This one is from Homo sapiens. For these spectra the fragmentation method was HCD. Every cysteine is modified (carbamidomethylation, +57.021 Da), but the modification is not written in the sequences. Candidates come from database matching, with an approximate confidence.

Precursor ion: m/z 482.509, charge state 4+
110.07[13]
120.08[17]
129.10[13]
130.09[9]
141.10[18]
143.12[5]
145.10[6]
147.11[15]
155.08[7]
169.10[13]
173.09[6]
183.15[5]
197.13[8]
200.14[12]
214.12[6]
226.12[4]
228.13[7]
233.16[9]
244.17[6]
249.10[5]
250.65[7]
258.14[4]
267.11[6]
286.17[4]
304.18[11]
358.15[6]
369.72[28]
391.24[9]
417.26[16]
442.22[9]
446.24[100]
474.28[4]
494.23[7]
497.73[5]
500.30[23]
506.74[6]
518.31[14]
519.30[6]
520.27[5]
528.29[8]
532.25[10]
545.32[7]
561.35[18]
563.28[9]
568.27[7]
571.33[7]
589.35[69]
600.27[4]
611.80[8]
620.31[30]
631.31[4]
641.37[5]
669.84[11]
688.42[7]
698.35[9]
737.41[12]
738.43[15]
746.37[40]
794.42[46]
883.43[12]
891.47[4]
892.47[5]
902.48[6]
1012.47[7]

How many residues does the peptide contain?
16 residues long.

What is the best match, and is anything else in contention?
{"RFLTAVNLEHPEMLEK": "99%"}

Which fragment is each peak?
ion	m/z
y1 +K	147.11
y4 +MLE	520.27
y6 +PE	746.37
y7 +H	883.43
y7(2+)	442.22
y8(2+) +E	506.74
y9(2+) +L	563.28
y10(2+) +N	620.31
y11(2+) +V	669.84
b2 +RF	304.18
b3 +L	417.26
b4 +T	518.31
b5 +A	589.35
b6 +V	688.42
y1-H2O	129.10
y1-NH3	130.09
y2-H2O	258.14
y5-H2O	631.31
y8-H2O(2+)	497.73
y10-NH3(2+)	611.80
b4-H2O	500.30
b4-H2O(2+)	250.65
b5-H2O	571.33
a5	561.35
internal-TA-CO	145.10
internal-TA-H2O	155.08
internal-TA	173.09
internal-NL-CO	200.14
internal-VN	214.12
internal-NL	228.13
internal-EH-H2O	249.10
internal-EH	267.11
internal-NLEH	494.23
internal-PEMLE	600.27
immonium H	110.07
immonium F	120.08

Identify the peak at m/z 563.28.
mz=563.28; ion=y9(2+); description=the last 9 residues (LEHPEMLEK), charge 2+

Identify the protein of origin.
Glutathione S-transferase kappa 1 (GSTK1, Q9Y2Q3), residues 101 to 116.

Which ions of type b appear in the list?
b2, b3, b4, b5 and b6.